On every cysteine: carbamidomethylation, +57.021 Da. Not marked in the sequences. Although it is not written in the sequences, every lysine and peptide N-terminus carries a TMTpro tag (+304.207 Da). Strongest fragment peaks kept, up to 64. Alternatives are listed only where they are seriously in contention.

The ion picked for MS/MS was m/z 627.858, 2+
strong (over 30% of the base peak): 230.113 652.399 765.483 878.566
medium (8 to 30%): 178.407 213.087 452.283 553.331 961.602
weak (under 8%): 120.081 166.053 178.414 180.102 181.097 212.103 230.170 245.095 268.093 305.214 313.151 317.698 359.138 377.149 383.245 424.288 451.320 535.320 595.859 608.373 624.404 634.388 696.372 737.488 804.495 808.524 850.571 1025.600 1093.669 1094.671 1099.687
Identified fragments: 230.113 = y2, 377.149 = y3, 452.283 = b1, 553.331 = b2, 652.399 = b3, 765.483 = b4, 878.566 = b5, 1025.600 = b6, 212.103 = y2-H2O, 213.087 = y2-NH3, 313.151 = y3-CH4SO, 359.138 = y3-H2O, 535.320 = b2-H2O, 634.388 = b3-H2O, 961.602 = b6-CH4SO, 424.288 = a1, 624.404 = a3, 737.488 = a4, 850.571 = a5, 595.859 = prec-CH4SO^2, 245.095 = internal M[Oxidation]P, 120.081 = imm F, 305.214 = cleaved tag
Best match: FTVLLM[Oxidation]PN
Reliability: very strong, 99%
Molecular formula: C52[13C]7H96N10[15N]2O15S
Theoretical neutral mass: 1253.7014 Da
Bond coverage: 6 of 7
Protein match: Proliferation-associated protein 2G4 (PA2G4, Q9UQ80)
Protein positions: 321-328
Species: Homo sapiens
Neutral mass: 1253.701 Da
Specificity: one end was not made by the enzyme
Order not fixed by the main ion series: P7-N8

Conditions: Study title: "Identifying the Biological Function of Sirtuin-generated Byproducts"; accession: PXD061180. The sample comes from Homo sapiens. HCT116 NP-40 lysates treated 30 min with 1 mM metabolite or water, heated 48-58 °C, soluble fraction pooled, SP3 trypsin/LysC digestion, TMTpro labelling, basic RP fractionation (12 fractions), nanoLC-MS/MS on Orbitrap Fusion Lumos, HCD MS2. The sample: strain: HCT116; material: cell lysate; extract: soluble fraction after 48-58 °C heat gradient; multiplexed treatments: water control, O-acetyl-ADP-ribose, ADP-ribose, nicotinamide, NAD, AMP (1 mM each). Protease: trypsin. Acquisition: HCD on Orbitrap Fusion Lumos.